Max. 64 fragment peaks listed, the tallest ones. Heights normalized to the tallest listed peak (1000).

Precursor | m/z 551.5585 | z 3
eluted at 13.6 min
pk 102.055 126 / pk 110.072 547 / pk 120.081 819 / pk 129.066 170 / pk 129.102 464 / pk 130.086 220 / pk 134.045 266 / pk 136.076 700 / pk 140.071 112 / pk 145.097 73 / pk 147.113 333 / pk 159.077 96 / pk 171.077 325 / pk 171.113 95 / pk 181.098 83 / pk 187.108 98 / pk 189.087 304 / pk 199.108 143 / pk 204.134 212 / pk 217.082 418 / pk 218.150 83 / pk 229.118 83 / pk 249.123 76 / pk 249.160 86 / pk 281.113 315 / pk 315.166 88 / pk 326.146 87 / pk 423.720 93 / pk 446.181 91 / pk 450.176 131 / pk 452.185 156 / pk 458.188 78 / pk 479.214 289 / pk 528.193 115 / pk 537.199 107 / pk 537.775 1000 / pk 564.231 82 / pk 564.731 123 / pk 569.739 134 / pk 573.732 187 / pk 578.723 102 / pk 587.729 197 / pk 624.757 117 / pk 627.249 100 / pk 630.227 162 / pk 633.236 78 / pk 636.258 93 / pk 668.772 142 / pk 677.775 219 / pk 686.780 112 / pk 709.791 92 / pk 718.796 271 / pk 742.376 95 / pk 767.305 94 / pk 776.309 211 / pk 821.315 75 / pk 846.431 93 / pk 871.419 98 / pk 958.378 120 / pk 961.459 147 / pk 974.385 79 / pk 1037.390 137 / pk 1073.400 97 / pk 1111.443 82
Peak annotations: y1 +N(deam) at 134.045, y2 +F at 281.113, y4 +PT at 479.214, y8 at 974.385, y9 +H at 1111.443, y10(2+) +H at 624.757, y12(2+) +TS at 718.796, y13(2+) +D at 776.309, b2 +TD at 217.082, b9 at 1037.390, b10(2+) +H at 587.729, b11(2+) +P at 636.258, b12(2+) +T at 686.780, y12-H2O(2+) at 709.791, y13-H2O(2+) at 767.305, b10-H2O(2+) at 578.723, b11-H2O(2+) at 627.249, b12-H2O(2+) at 677.775, a2 at 189.087, int PT-CO at 171.113, int PT-H2O at 181.098, int PT at 199.108, int TF at 249.123, int TSH at 326.146, imm. H at 110.072, imm. F at 120.081
ID: TDTSHHDQDHPTFN(deam)
How sure: 99%
PTMs: deamidation on N14 | Monoisotopic mass: 1651.6499 Da | Matched intensity: 44% | Backbone bonds with an ion: 10 of 13 | Protein: Alpha-1-antitrypsin (SERPINA1, P01009) | Position in protein: 35-48 | Species: Homo sapiens | Residues the ladder does not order: T3-S4, D7-D9

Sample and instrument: Organism(s): Homo sapiens. The sample: material: blood plasma; clinical group: obesity; extract: undepleted plasma digest. Fragmentation was done with HCD.